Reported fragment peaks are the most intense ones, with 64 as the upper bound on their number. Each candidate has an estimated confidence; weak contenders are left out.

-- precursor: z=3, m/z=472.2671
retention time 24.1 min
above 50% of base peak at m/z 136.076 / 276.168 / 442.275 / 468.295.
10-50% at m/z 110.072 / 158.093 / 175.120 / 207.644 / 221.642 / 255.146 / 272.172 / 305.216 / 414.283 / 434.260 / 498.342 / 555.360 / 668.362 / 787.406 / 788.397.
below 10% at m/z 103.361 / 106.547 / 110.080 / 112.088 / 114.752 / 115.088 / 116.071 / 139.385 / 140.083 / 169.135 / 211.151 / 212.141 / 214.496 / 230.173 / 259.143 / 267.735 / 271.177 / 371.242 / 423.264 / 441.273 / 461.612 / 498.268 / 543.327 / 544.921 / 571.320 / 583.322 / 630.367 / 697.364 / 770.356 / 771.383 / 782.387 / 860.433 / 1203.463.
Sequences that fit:
1) [TMTpro]-HLYNDPVPR, probability 99%
Theoretical neutral mass: 1413.7689 Da; Intensity explained: 59%; Backbone bonds with an ion: 8 of 8; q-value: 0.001; Taxon: Mus musculus; Neutral mass: 1413.779 Da; Residues whose order the peaks leave open: none
Peak labels:
* 110.072 = immonium H
* 112.088 = immonium R-NH3
* 136.076 = immonium Y
* 158.093 = y_1-NH3
* 175.120 = y_1
* 221.642 = b_1²⁺
* 255.146 = y_2-NH3
* 272.172 = y_2
* 305.216 = whole tag
* 371.242 = y_3
* 414.283 = a_1
* 442.275 = b_1
* 468.295 = y_4
* 555.360 = b_2
* 583.322 = y_5
* 697.364 = y_6
* 860.433 = y_7

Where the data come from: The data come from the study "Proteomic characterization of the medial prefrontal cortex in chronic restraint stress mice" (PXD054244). Derived from Mus musculus. Recorded for this sample: material: medial prefrontal cortex. The proteins had been digested by trypsin. The data come from Orbitrap Fusion Lumos.